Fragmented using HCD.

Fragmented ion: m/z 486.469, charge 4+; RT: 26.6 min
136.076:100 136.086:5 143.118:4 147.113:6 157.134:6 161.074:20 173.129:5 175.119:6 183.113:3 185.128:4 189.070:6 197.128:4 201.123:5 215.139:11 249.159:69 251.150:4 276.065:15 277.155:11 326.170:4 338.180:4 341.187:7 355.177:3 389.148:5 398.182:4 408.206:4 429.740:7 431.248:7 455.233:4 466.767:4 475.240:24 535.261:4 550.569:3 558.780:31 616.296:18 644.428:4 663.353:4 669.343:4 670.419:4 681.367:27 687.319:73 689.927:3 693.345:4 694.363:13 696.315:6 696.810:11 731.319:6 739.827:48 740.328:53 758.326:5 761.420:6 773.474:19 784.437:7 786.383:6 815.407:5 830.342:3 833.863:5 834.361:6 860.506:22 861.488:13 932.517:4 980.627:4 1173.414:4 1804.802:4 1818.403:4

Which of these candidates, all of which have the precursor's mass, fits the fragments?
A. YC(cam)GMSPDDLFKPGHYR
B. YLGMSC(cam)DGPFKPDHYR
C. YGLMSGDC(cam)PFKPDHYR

YLGMSC(cam)DGPFKPDHYR, option B. b and y ions that find a matching peak: 3 for A, 12 for B and 8 for C.

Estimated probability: 0.99
Peaks accounted for: 136.076 (imm Y), 687.319 (y5), 249.159 (a2), 740.328 (y12++ iso1), 739.827 (y12++), 558.780 (y9++), 475.240 (y3), 161.074 (internal GM-CO), 616.296 (y10++), 276.065 (internal C(cam)D), 277.155 (b2), 189.070 (internal GM), 834.361 (y14++ iso1), 731.319 (y12-NH3++), 696.315 (y11++), 175.119 (y1), 815.407 (y6), 833.863 (y14++), 338.180 (y2), 408.206 (y6++)